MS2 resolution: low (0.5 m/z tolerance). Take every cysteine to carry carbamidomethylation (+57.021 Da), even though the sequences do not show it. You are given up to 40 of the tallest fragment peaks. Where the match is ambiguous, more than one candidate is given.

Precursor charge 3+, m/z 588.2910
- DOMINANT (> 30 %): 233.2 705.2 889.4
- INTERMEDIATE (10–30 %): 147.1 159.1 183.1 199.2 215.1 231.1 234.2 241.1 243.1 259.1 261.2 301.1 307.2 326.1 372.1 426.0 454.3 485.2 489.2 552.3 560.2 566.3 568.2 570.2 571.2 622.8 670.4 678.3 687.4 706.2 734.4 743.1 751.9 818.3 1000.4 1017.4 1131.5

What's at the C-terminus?
Residue: lysine (K).

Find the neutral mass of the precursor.
1761.851 Da, i.e. (m/z − 1.00728) × 3.

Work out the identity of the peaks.
y1 147.1; a2 233.2; b2-18 243.1; b2 261.2; y2 307.2; b3-18 372.1; y3 454.3; y9(2+) 566.3; y4 568.2; y10(2+) 622.8; y11-18(2+) 678.3; y11(2+) 687.4; y5 705.2; y5 isotope 706.2; y12(2+) 751.9; y6 818.3; y7 889.4; y8-17 1000.4; y8 1017.4; y9 1131.5

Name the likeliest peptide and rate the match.
1) FLEELNQALHNFCK, probability 99%

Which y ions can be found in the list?
y1, y2, y3, y4, y5, y6, y7, y8, y9, y10, y11 and y12.